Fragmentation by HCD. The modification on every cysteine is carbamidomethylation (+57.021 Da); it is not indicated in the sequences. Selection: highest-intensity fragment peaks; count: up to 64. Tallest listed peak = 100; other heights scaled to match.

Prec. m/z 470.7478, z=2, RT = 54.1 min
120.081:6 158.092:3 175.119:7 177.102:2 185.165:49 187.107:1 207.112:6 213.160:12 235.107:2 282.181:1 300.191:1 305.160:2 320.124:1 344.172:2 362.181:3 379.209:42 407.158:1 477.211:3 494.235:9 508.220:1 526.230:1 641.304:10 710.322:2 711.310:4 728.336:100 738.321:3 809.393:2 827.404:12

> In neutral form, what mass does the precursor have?
Neutral mass = 2 × (m/z − 1.00728) = 939.481 Da.

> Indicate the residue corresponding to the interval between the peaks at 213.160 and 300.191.
With a residue mass of 87.032, serine (S) matches the gap of 87.031.

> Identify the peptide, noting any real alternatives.
LVSFDGFR
Confidence: firm
Could also be: nothing close

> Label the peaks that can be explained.
728.34 → y6
185.17 → a2
379.21 → y3
213.16 → b2
827.40 → y7
641.30 → y5
494.24 → y4
175.12 → y1
207.11 → internal SF-CO
120.08 → immonium F
711.31 → y6-NH3
158.09 → y1-NH3
362.18 → y3-NH3
477.21 → y4-NH3
710.32 → y6-H2O
235.11 → internal SF
305.16 → y2-NH3
809.39 → y7-H2O
407.16 → internal SFDG
282.18 → b3-H2O
300.19 → b3
187.11 → internal VS
320.12 → internal FDG

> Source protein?
Bis(5'-adenosyl)-triphosphatase ENPP4 (ENPP4, Q9Y6X5), residues 30 to 37 (shared; other genes: 2).